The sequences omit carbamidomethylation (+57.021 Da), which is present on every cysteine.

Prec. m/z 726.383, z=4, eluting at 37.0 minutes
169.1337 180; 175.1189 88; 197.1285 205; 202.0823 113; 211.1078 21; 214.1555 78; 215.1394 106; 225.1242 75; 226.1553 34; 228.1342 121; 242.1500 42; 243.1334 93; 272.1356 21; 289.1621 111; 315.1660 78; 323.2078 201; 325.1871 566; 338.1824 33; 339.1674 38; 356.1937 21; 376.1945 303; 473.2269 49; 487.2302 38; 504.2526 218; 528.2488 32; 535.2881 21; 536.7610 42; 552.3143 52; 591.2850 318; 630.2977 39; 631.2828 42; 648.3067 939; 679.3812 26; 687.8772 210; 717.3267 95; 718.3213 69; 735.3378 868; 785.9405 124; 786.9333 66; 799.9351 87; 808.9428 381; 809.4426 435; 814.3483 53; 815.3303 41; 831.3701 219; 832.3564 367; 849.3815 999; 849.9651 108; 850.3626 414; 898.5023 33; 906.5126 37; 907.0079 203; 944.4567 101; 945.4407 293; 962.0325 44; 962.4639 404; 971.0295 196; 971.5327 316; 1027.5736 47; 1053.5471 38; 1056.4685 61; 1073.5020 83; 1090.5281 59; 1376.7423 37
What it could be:
* ELPPKPLSRPQQSSAPVQLNSGSQSNR 0.90
Modifications: none; Elemental formula: C122H204N40O42; Calculated monoisotopic mass: 2901.5057 Da; Explained intensity: 86%; Protein match: SH3 domain-containing YSC84-like protein 1 (SH3YL1, Q96HL8); Taxon: Homo sapiens; Observed mass: 2901.503 Da
Fragment assignments:
mz,ion
175.1189,y1
289.1621,y2
376.1945,y3
504.2526,y4
591.2850,y5
648.3067,y6
735.3378,y7
849.3815,y8
962.4639,y9
1090.5281,y10
243.1334,b2
808.9428,b15 2+
907.0079,b17 2+
971.0295,b18 2+
1027.5736,b19 2+
272.1356,y2-NH3
487.2302,y4-NH3
630.2977,y6-H2O
631.2828,y6-NH3
717.3267,y7-H2O
831.3701,y8-H2O
832.3564,y8-NH3
944.4567,y9-H2O
945.4407,y9-NH3
473.2269,y9-NH3 2+
1073.5020,y10-NH3
536.7610,y10-H2O 2+
225.1242,b2-H2O
799.9351,b15-H2O 2+
962.0325,b18-H2O 2+
215.1394,a2
169.1337,int PV-CO
197.1285,int PV
202.0823,int NS
214.1555,int QL-CO
226.1553,int PK
228.1342,int VQ
242.1500,int QL
315.1660,int LNS
323.2078,int PPK
325.1871,int PVQ
356.1937,int QLN
552.3143,int PVQLN
809.4426,b15 2+ M+1
971.5327,b18 2+ M+1

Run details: Species sampled: Homo sapiens. Proteolysis: trypsin. The technique used to fragment the peptides was HCD.